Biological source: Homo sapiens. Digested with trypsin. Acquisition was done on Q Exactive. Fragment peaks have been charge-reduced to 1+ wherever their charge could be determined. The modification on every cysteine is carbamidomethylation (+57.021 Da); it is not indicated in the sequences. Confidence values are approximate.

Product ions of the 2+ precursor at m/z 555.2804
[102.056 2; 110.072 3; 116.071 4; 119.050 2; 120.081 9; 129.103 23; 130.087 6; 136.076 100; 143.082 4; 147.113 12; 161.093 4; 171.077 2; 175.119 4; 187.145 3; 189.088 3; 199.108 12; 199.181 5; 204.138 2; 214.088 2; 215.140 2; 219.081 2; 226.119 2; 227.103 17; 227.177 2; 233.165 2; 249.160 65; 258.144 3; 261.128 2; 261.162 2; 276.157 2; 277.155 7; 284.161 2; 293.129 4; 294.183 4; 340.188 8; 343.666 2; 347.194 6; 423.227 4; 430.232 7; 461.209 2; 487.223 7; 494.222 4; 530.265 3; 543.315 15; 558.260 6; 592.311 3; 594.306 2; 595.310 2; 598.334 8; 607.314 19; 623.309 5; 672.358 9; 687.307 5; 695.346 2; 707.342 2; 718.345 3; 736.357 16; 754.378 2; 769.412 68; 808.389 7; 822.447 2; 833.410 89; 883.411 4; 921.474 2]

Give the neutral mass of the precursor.
1108.546 Da, calculated as (m/z − 1.00728) × 2.

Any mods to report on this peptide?
Yes, report oxidation on M6.

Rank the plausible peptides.
YLPELM(ox)AEK - near certain, 99%

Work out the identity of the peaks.
102.056 is imm(E); 129.103 is y1-H2O; 130.087 is y1-NH3; 136.076 is imm(Y); 147.113 is y1; 199.108 is int PE-CO; 219.081 is int M(ox)A; 227.103 is int PE; 249.160 is a2; 258.144 is y2-H2O; 261.128 is int LM(ox); 276.157 is y2; 277.155 is b2; 340.188 is int LPE; 347.194 is y3; 430.232 is y4-CH4SO; 461.209 is int ELM(ox)A; 487.223 is int PELM(ox); 543.315 is y5-CH4SO; 558.260 is int PELM(ox)A; 607.314 is y5; 672.358 is y6-CH4SO; 687.307 is int PELM(ox)AE; 718.345 is y6-H2O; 736.357 is y6; 769.412 is y7-CH4SO; 833.410 is y7

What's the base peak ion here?
What appears at m/z 136.076 is imm(Y), namely the immonium ion of tyrosine.

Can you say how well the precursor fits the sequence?
The theoretical value, m/z 555.2810, yields a relative error of -1.1 ppm.

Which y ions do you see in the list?
y1, y2, y3, y5, y6 and y7.